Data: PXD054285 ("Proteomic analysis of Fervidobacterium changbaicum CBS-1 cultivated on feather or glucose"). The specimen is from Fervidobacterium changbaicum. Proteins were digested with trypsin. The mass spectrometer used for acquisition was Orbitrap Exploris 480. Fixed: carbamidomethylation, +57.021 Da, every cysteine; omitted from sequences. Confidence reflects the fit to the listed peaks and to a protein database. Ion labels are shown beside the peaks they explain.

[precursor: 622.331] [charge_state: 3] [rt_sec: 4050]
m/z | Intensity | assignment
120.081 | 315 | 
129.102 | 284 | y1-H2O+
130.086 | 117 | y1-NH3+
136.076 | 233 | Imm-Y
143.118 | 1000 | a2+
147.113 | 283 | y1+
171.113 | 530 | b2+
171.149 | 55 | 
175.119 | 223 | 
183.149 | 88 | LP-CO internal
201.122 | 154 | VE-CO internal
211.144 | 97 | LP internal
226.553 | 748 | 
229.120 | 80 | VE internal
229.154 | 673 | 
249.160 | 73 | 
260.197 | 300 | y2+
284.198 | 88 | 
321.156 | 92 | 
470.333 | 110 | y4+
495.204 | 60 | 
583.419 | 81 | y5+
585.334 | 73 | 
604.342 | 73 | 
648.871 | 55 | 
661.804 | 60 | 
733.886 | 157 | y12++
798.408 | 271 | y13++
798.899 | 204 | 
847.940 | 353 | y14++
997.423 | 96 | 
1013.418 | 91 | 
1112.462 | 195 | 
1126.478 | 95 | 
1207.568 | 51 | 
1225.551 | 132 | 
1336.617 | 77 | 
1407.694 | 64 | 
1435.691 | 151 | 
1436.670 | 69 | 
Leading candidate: AVVENYGDRYDLPIIK
Reliability: 90%
PTMs: none
Chemical formula: C85H133N21O26
Explained intensity: 52%
From protein: Glycerol-3-phosphate dehydrogenase [NAD(P)+] (gpsA, A0ABX5QR69)
Residues: 274-289